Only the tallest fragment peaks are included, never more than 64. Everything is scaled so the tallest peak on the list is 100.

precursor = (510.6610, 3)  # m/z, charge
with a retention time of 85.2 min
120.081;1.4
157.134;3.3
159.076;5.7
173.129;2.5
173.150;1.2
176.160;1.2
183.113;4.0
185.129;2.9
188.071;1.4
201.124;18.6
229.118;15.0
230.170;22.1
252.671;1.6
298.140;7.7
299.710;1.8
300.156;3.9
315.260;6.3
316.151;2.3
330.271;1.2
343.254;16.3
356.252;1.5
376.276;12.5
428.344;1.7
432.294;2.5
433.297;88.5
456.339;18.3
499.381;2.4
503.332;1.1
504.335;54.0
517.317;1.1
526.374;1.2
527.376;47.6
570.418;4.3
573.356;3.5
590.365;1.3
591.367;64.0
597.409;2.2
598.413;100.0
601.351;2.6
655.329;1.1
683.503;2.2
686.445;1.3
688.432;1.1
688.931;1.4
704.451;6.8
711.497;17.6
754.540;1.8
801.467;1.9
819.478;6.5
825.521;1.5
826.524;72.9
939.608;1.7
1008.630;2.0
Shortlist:
1. [TMT6plex]-ILAAIDLSAGK[TMT6plex] [0.99]
Theoretical neutral mass: 1528.9594 Da | Neutral mass: 1528.961 Da | Residues the ladder does not order: none
Fragment ions:
157.134 int. LA-CO
159.076 int. SA
173.129 int. LS-CO
183.113 int. LS-H2O
185.129 int. LA
201.124 int. LS
229.118 int. ID
230.170 cleaved tag
252.671 y3++
298.140 int. DLS-H2O
300.156 int. AID
315.260 a1
316.151 int. DLS
343.254 b1
376.276 y1
428.344 a2
433.297 y2
456.339 b2
499.381 a3
504.335 y3
527.376 b3
570.418 a4
573.356 y4-H2O
591.367 y4
598.413 b4
683.503 a5
686.445 y5-H2O
704.451 y5
711.497 b5
801.467 y6-H2O
819.478 y6
826.524 b6
939.608 b7
1008.630 b8-H2O

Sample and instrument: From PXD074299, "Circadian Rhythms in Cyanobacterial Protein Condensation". Organism: Synechococcus elongatus PCC 7942 = FACHB-805. Sample details: strain: PCC 7942; time: dusk; extract: insoluble pellet fraction. Enzyme used for proteolysis: trypsin. Instrument: Orbitrap Fusion Lumos, HCD.